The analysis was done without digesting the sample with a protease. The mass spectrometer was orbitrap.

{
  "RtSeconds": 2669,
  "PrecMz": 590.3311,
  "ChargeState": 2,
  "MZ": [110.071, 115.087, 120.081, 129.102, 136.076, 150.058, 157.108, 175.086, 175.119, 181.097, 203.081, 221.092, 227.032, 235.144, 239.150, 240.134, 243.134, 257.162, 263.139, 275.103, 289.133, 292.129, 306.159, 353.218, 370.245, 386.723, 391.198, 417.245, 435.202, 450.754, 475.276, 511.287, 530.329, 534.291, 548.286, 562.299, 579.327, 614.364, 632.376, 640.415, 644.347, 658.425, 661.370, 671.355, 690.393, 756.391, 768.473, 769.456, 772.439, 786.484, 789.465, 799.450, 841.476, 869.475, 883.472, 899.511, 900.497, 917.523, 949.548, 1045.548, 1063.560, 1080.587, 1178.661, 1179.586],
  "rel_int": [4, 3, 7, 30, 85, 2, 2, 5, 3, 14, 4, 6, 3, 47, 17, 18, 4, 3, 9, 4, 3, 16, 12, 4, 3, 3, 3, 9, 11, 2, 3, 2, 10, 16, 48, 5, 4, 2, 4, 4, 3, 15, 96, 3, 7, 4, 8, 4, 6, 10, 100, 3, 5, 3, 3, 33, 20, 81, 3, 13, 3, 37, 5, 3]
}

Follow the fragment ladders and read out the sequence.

Precursor m/z 590.3311 at 2+ works out to 1178.648 Da neutral mass.

From a start of water plus a proton (19.018), the y ions read from the C-terminal end:
y1 150.058: +131.040 = M
y2 306.159: +156.101 = R
y3 435.202: +129.043 = E
y4 548.286: +113.084 = L/I
y5 661.370: +113.084 = L/I
y6 789.465: +128.095 = K
y7 917.523: +128.058 = Q
y8 1080.587: +163.064 = Y
Remainder from the last y ion to MH+: 99.07 = V

Stepping through the b ions from the N-terminus, beginning from a proton (1.007):
b2 263.139: +262.132 = a mass that would fit V + Y
b3 391.198: +128.059 = Q
b5 632.376: +241.178 = a mass that would fit K + L/I

Match: VYQKLLERM, calculated mass 1178.648 Da. These steps cannot tell L from I.

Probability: 99%
Labelled peaks: 789.465 is y6 | 661.370 is y5 | 136.076 is imm. Y | 917.523 is y7 | 548.286 is y4 | 235.144 is a2 | 1080.587 is y8 | 899.511 is y7-H2O | 900.497 is y7-NH3 | 292.129 is internal YQ | 306.159 is y2 | 435.202 is y3 | 263.139 is b2 | 772.439 is y6-NH3 | 243.134 is internal LE | 632.376 is b5 | 370.245 is internal QKL | 1063.560 is y8-NH3 | 391.198 is b3 | 289.133 is y2-NH3 | 386.723 is y6-NH3 2+ | 644.347 is y5-NH3 | 257.162 is internal QK | 450.754 is y7-NH3 2+ | 150.058 is y1 | 614.364 is b5-H2O